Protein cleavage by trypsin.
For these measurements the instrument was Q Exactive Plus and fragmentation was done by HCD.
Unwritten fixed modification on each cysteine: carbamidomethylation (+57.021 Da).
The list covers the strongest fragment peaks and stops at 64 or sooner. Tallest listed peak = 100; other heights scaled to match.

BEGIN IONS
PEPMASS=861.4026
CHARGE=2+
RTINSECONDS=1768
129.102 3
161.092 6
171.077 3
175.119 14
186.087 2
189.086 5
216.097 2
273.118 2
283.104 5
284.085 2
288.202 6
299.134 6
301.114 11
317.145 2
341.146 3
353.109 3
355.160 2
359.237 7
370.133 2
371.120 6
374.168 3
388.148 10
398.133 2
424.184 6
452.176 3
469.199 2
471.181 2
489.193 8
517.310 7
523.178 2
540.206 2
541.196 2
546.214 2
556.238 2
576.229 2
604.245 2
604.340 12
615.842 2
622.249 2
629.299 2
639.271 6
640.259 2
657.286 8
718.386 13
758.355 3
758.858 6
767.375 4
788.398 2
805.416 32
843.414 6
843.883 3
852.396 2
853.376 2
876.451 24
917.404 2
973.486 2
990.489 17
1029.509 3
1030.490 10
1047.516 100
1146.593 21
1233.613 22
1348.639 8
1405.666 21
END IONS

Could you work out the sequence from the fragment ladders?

The precursor has m/z 861.4026 and charge 2+, which gives a neutral mass of 1720.791 Da.

y series, reading in from the C-terminus, initial value water plus a proton (19.018):
y1 175.119: +156.101 = R
y2 288.202: +113.083 = L/I
y3 359.237: +71.035 = A
y5 517.310: +158.073 = a gap that may be A + S, or G + T (this step gives no order)
y6 604.340: +87.030 = S
y7 718.386: +114.046 = N
y8 805.416: +87.030 = S
y9 876.451: +71.035 = A
y10 990.489: +114.038 = N
y11 1047.516: +57.027 = G
y12 1146.593: +99.077 = V
y13 1233.613: +87.020 = S
y14 1348.639: +115.026 = D
y15 1405.666: +57.027 = G
Step from the final y ion to the whole peptide (MH+): 316.13 = a gap that may be C(+57.02) + R (this step gives no order)

From a start of one proton (1.007), the b ions read from the N-terminal end:
b2 189.086: +188.079 = a gap that may be G + M, or S + T (this step gives no order)
b3 317.145: +128.059 = Q
b4 374.168: +57.023 = G
b5 489.193: +115.025 = D
b6 576.229: +87.036 = S
b(n) 917.404: +341.175 = an unread stretch

Putting the steps together: {188.079}QGDSVGNASNS{158.073}ALR. This is not a full sequence. Any L could be I.

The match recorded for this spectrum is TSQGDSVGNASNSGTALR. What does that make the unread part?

TS weighs 188.080, for the gap of 188.079.
GT weighs 158.069, for the gap of 158.073.
Peptide mass: 1720.798 Da (calculated).

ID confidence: near certain, 99%
Annotation: a2 161.09; b2-H2O 171.08; y1 175.12; int QG 186.09; b2 189.09; int SQ 216.10; int SQG 273.12; y2 288.20; b3-H2O 299.13; int QGD 301.11; b3 317.15; y3 359.24; b4 374.17; int SQGD 388.15; b5-H2O 471.18; b5 489.19; y5 517.31; b6 576.23; y6 604.34; b7-H2O 657.29; y7 718.39; y16-H2O++ 758.36; y16-NH3++ 758.86; y16++ 767.38; y8-NH3 788.40; y8 805.42; prec-H2O++ 852.40; y9 876.45; b10 917.40; y10 990.49; y11-H2O 1029.51; y11-NH3 1030.49; y11 1047.52; y12 1146.59; y13 1233.61; y14 1348.64; y15 1405.67